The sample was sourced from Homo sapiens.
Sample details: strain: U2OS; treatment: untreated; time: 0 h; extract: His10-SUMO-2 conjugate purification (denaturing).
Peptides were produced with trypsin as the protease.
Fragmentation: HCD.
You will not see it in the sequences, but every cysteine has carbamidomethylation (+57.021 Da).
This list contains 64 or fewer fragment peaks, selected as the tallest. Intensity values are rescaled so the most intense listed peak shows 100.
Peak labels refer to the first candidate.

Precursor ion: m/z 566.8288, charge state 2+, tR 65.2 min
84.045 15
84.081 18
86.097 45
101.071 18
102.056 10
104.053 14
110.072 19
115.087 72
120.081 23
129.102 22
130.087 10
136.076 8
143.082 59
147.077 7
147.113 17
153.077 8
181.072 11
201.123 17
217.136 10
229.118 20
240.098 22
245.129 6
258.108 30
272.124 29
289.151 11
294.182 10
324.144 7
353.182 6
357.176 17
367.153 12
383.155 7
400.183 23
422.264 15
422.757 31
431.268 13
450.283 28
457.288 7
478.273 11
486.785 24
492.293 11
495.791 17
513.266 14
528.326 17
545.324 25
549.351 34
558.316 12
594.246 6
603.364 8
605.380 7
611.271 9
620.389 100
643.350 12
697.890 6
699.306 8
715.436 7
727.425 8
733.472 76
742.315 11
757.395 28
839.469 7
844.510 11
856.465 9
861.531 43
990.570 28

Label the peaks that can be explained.
147.113 (y1 +K), 294.182 (y2 +F), 450.283 (y3 +R), 549.351 (y4 +V), 620.389 (y5 +A), 733.472 (y6 +L), 861.531 (y7 +Q), 431.268 (y7++), 990.570 (y8 +E), 495.791 (y8++), 143.082 (b1 +(carb)-V), 272.124 (b2 +E), 400.183 (b3 +Q), 513.266 (b4 +L), 839.469 (b7 +AVR), 129.102 (y1-H2O), 130.087 (y1-NH3), 603.364 (y5-NH3), 844.510 (y7-NH3), 422.757 (y7-NH3++), 486.785 (y8-H2O++), 383.155 (b3-NH3), 115.087 (a1), 558.316 (p-NH3++), 240.098 (int. EQ-H2O), 258.108 (int. EQ), 84.045 (E-H2O immonium), 84.081 (K-NH3 immonium), 86.097 (L/I immonium), 101.071 (Q immonium), 102.056 (E immonium), 120.081 (F immonium)

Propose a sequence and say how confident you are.
(carb)-VEQLAVRFK
Posterior probability: 99%
Runners-up: none found

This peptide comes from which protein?
E3 SUMO-protein ligase RanBP2 (RANBP2, P49792), residues 3017 to 3025.

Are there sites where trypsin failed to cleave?
1 (after R7).

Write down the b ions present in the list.
b1, b2, b3, b4 and b7.

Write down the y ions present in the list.
y1, y2, y3, y4, y5, y6, y7 and y8.